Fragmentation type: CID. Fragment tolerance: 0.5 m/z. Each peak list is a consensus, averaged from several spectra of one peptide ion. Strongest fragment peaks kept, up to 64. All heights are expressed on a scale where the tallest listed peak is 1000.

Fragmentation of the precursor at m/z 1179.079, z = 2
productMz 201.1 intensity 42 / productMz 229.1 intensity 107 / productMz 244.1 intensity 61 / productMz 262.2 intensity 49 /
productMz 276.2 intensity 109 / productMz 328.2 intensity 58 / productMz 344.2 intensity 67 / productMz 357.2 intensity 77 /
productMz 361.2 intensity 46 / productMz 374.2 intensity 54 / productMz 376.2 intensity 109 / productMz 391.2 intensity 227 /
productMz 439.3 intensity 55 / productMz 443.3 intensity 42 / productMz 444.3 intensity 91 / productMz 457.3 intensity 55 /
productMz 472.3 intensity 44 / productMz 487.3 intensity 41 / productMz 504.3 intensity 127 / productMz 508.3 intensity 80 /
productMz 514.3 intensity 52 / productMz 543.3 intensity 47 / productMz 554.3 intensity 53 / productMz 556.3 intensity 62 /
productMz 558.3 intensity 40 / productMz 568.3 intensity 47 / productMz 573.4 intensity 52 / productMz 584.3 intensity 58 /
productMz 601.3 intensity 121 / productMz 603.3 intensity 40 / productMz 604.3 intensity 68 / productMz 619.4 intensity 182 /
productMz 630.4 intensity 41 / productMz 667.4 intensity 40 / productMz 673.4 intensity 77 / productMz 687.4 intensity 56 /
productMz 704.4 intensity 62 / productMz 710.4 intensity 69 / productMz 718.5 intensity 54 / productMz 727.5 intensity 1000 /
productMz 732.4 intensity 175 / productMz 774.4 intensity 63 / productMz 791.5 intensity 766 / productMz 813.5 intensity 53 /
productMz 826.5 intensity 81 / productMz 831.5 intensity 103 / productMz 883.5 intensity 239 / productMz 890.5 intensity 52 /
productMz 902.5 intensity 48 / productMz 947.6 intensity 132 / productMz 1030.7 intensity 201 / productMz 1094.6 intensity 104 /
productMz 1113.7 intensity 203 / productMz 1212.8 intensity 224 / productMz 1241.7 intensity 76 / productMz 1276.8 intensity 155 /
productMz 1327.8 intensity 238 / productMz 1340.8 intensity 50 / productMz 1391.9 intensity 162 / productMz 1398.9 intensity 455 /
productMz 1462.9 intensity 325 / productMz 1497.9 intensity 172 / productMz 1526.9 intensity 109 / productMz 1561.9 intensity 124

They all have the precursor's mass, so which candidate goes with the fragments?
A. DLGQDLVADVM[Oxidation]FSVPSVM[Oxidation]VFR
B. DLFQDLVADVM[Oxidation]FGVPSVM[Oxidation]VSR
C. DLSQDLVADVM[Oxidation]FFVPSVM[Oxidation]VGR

Chosen: B (DLFQDLVADVM[Oxidation]FGVPSVM[Oxidation]VSR). Matches (b and y ions) = 3 for A, 18 for B and 3 for C.

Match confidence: 0.99
Fragment ions: y2 = 262.2, y3 = 361.2, y4 = 508.3, y7 = 791.5, y8 = 890.5, y9 = 947.6, y10 = 1094.6, y11 = 1241.7, y12 = 1340.8, y14 = 1526.9, b2 = 229.1, b3 = 376.2, b4 = 504.3, b5 = 619.4, b6 = 732.4, b7 = 831.5, b8 = 902.5, y2-H2O = 244.1, y3-NH3 = 344.2, y7-NH3 = 774.4, b4-NH3 = 487.3, b5-H2O = 601.3, a2 = 201.1, a6 = 704.4